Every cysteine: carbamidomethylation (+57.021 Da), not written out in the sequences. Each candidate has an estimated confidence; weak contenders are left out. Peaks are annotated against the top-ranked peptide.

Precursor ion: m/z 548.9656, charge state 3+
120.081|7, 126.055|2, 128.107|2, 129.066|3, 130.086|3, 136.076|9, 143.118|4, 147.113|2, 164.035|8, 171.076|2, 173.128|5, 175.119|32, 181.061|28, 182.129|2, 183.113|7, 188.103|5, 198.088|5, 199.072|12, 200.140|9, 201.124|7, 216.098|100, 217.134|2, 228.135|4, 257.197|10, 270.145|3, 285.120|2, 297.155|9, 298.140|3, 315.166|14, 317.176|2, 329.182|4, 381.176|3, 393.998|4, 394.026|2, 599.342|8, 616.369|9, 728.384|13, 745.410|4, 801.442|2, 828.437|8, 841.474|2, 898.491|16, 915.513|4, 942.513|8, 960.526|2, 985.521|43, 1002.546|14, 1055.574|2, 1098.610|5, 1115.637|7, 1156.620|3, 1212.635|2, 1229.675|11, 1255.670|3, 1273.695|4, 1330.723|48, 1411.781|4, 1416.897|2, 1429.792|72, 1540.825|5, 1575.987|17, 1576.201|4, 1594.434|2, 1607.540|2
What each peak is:
- 175.119: y1
- 616.369: y4
- 745.410: y5
- 915.513: y7
- 1002.546: y8
- 1115.637: y9
- 1229.675: y10
- 1330.723: y11
- 1429.792: y12
- 216.098: b2
- 315.166: b3
- 599.342: y4-NH3
- 728.384: y5-NH3
- 841.474: y6-NH3
- 898.491: y7-NH3
- 985.521: y8-NH3
- 1098.610: y9-NH3
- 1411.781: y12-H2O
- 1540.825: y13-NH3
- 198.088: b2-H2O
- 199.072: b2-NH3
- 297.155: b3-H2O
- 298.140: b3-NH3
- 188.103: a2
- 173.128: int VT-CO
- 183.113: int VT-H2O
- 200.140: int QV-CO
- 201.124: int VT
- 228.135: int QV
- 329.182: int QVT
Likeliest peptide: SQVTNLSGIEWVRR
ID confidence: 99%
Elemental formula: C71H117N23O22 | Error: +0.4 ppm | Explained intensity: 75% | Taxon: Schistosoma mansoni | Order not shown by the fragments: S1-Q2, G8-I9, W11-R13

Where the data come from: Taxon: Schistosoma mansoni. Recorded for this sample: material: esophageal fragment; time: adult, 45 days after mouse infection. Enzyme used for proteolysis: trypsin.